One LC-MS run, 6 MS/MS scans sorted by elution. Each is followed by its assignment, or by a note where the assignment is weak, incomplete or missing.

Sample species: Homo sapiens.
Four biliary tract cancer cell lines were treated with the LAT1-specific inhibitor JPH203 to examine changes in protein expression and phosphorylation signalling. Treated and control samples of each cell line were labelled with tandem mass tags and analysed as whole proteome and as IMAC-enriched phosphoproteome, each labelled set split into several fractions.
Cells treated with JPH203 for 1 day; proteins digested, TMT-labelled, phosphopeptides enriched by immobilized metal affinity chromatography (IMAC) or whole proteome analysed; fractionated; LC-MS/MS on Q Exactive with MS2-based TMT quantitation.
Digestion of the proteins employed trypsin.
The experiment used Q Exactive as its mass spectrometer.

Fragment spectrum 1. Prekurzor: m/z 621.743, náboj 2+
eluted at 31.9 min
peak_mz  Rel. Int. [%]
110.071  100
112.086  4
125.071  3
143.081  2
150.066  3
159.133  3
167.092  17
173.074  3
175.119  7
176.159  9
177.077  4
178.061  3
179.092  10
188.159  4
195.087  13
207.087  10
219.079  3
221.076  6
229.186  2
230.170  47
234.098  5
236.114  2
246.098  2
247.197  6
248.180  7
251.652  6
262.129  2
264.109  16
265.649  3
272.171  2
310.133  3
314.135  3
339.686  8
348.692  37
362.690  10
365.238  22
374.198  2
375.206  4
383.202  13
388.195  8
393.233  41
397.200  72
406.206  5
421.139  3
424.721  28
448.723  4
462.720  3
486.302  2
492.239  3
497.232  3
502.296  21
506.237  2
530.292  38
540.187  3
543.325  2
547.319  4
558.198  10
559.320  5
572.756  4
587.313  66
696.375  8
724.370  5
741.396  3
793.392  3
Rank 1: [TMT6plex]-YHGHS[Phospho]MSD, firm
Ion assignments:
| m/z | ion |
|---|---|
| 221.08 | y2 |
| 393.23 | b1 |
| 530.29 | b2 |
| 587.31 | b3 |
| 724.37 | b4 |
| 362.69 | b4++ |
| 421.14 | y4-H3PO4 |
| 558.20 | y5-H3PO4 |
| 793.39 | b5-H3PO4 |
| 397.20 | b5-H3PO4++ |
| 462.72 | b6-H3PO4++ |
| 506.24 | b7-H3PO4++ |
| 365.24 | a1 |
| 502.30 | a2 |
| 559.32 | a3 |
| 696.38 | a4 |
| 572.76 | precursor-H3PO4++ |
| 167.09 | internal-HG-CO |
| 195.09 | internal-HG |
| 219.08 | internal-MS |
| 110.07 | immonium H |
| 230.17 | intact tag |

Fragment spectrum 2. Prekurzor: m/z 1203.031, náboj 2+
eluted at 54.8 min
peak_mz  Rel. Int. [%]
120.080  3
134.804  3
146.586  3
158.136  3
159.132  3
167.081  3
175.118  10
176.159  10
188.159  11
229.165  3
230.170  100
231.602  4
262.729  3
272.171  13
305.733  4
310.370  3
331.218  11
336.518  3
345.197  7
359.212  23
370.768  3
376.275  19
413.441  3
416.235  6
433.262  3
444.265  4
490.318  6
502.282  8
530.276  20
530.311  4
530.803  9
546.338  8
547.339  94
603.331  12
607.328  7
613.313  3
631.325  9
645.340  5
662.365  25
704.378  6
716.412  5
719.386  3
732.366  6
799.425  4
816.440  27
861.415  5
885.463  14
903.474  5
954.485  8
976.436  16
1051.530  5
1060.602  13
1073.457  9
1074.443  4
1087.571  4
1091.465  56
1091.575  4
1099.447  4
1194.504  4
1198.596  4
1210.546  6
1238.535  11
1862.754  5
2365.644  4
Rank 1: [TMT6plex]-EGNTTEDDFPS[Phospho]SPGN[Deamidated]GNK[TMT6plex], good
Ion assignments:
| m/z | ion |
|---|---|
| 376.28 | y1 |
| 490.32 | y2 |
| 547.34 | y3 |
| 662.37 | y4 |
| 719.39 | y5 |
| 816.44 | y6 |
| 903.47 | y7 |
| 359.21 | b1 |
| 416.24 | b2 |
| 530.28 | b3 |
| 631.33 | b4 |
| 732.37 | b5 |
| 861.42 | b6 |
| 976.44 | b7 |
| 1091.47 | b8 |
| 1238.54 | b9 |
| 530.31 | y3-NH3 |
| 645.34 | y4-NH3 |
| 885.46 | y7-H2O |
| 613.31 | b4-H2O |
| 1073.46 | b8-H2O |
| 1074.44 | b8-NH3 |
| 331.22 | a1 |
| 502.28 | a3 |
| 603.33 | a4 |
| 704.38 | a5 |
| 1210.55 | a9 |
| 120.08 | immonium F |
| 230.17 | intact tag |

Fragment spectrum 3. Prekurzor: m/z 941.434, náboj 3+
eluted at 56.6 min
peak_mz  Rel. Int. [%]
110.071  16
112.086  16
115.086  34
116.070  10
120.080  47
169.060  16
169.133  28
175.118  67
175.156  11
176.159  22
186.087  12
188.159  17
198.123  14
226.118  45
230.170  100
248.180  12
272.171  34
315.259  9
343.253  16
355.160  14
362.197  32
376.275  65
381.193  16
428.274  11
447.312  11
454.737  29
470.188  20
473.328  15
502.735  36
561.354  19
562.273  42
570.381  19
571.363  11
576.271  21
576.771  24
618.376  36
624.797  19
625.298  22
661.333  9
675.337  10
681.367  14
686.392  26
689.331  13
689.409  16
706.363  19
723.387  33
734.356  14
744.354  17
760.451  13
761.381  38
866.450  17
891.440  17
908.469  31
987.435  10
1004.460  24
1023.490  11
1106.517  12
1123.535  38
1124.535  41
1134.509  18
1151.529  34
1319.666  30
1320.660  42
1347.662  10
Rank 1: [TMT6plex]-RMEDEGGFPVPQEN[Deamidated]GQPES[Phospho]PRR, good
Ion assignments:
| m/z | ion |
|---|---|
| 175.12 | y1 |
| 428.27 | y3 |
| 761.38 | b4 |
| 381.19 | b4++ |
| 1004.46 | b7 |
| 502.74 | b7++ |
| 1151.53 | b8 |
| 576.27 | b8++ |
| 624.80 | b9++ |
| 1347.66 | b10 |
| 723.39 | y6-H3PO4 |
| 362.20 | y6-H3PO4++ |
| 908.47 | y8-H3PO4 |
| 454.74 | y8-H3PO4++ |
| 1023.49 | y9-H3PO4 |
| 576.77 | y10-H3PO4++ |
| 689.33 | y12-H3PO4++ |
| 744.35 | b4-NH3 |
| 987.44 | b7-NH3 |
| 1134.51 | b8-NH3 |
| 1123.54 | a8 |
| 1319.67 | a10 |
| 355.16 | internal-PQE |
| 470.19 | internal-PQEN[Deamidated] |
| 112.09 | immonium R-NH3 |
| 120.08 | immonium F |
| 230.17 | intact tag |
| 625.30 | b9++ M+1 |
| 1124.54 | a8 M+1 |
| 1320.66 | a10 M+1 |

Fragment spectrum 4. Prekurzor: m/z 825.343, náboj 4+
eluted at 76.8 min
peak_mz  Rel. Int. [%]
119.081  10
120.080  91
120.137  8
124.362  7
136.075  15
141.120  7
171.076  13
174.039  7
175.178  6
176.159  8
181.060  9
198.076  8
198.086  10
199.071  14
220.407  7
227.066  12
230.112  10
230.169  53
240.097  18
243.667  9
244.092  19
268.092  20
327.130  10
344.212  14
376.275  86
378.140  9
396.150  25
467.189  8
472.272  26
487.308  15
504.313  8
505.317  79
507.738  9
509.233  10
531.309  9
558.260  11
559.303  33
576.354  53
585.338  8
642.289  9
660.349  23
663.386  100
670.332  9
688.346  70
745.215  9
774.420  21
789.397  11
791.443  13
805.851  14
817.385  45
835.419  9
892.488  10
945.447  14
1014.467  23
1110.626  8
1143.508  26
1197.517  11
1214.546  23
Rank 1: [TMT6plex]-NQSEEQS[Phospho]EAS[Phospho]S[Phospho]EQLDQFTQSAEK[TMT6plex], good
Ion assignments:
| m/z | ion |
|---|---|
| 376.28 | y1 |
| 505.32 | y2 |
| 576.35 | y3 |
| 663.39 | y4 |
| 791.44 | y5 |
| 892.49 | y6 |
| 344.21 | b1 |
| 472.27 | b2 |
| 559.30 | b3 |
| 688.35 | b4 |
| 817.39 | b5 |
| 945.45 | b6 |
| 487.31 | y2-H2O |
| 774.42 | y5-NH3 |
| 670.33 | b4-H2O |
| 1014.47 | b7-H3PO4 |
| 1143.51 | b8-H3PO4 |
| 1214.55 | b9-H3PO4 |
| 531.31 | a3 |
| 660.35 | a4 |
| 789.40 | a5 |
| 230.11 | internal-TQ |
| 244.09 | internal-DQ |
| 120.08 | immonium F |
| 230.17 | intact tag |

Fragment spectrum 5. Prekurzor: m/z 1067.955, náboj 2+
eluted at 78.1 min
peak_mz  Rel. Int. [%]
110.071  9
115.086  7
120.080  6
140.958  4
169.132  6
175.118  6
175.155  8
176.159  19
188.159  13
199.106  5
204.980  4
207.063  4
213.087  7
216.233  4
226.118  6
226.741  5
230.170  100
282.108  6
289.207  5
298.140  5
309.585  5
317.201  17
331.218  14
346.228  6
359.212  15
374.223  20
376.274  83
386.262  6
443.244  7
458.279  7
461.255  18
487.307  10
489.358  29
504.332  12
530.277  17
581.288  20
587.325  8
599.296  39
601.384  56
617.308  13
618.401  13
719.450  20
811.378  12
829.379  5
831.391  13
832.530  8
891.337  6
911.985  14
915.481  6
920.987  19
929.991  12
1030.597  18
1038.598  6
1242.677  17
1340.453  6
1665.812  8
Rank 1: [TMT6plex]-SGSS[Phospho]S[Phospho]PDS[Phospho]EITELK[TMT6plex], good
Ion assignments:
| m/z | ion |
|---|---|
| 376.27 | y1 |
| 489.36 | y2 |
| 618.40 | y3 |
| 719.45 | y4 |
| 832.53 | y5 |
| 317.20 | b1 |
| 374.22 | b2 |
| 461.26 | b3 |
| 1030.60 | y7-H3PO4 |
| 1242.68 | y9-H3PO4 |
| 443.24 | b3-H2O |
| 530.28 | b4-H3PO4 |
| 289.21 | a1 |
| 346.23 | a2 |
| 213.09 | internal-PD |
| 230.17 | intact tag |

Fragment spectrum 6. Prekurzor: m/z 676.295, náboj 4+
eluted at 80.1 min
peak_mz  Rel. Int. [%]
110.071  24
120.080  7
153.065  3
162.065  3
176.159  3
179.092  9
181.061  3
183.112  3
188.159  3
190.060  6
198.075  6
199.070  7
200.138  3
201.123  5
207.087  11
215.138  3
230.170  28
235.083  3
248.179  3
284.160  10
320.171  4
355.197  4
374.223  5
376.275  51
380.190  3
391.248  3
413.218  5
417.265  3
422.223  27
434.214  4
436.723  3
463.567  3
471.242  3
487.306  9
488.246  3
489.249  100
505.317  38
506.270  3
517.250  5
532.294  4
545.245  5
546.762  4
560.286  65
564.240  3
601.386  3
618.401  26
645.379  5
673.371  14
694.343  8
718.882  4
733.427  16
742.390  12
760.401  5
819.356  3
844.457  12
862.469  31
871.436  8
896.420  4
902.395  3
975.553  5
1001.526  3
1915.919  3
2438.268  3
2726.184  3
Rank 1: [TMT6plex]-GSDALSET[Phospho]S[Phospho]S[Phospho]VSHIEDLEK[TMT6plex], speculative; [TMT6plex]-GSDALSETS[Phospho]S[Phospho]VS[Phospho]HIEDLEK[TMT6plex], speculative; [TMT6plex]-GSDALSET[Phospho]S[Phospho]SVS[Phospho]HIEDLEK[TMT6plex], speculative; [TMT6plex]-GSDALSET[Phospho]SS[Phospho]VS[Phospho]HIEDLEK[TMT6plex], speculative
Same sequence; the site is what is uncertain.
Ion assignments, taking the likeliest candidate:
| m/z | ion |
|---|---|
| 376.28 | y1 |
| 505.32 | y2 |
| 618.40 | y3 |
| 733.43 | y4 |
| 862.47 | y5 |
| 975.55 | y6 |
| 374.22 | b2 |
| 489.25 | b3 |
| 560.29 | b4 |
| 673.37 | b5 |
| 760.40 | b6 |
| 487.31 | y2-H2O |
| 844.46 | y5-H2O |
| 471.24 | b3-H2O |
| 742.39 | b6-H2O |
| 871.44 | b7-H2O |
| 532.29 | a4 |
| 645.38 | a5 |
| 183.11 | internal-LS-H2O |
| 201.12 | internal-LS |
| 380.19 | internal-HIE |
| 110.07 | immonium H |
| 230.17 | intact tag |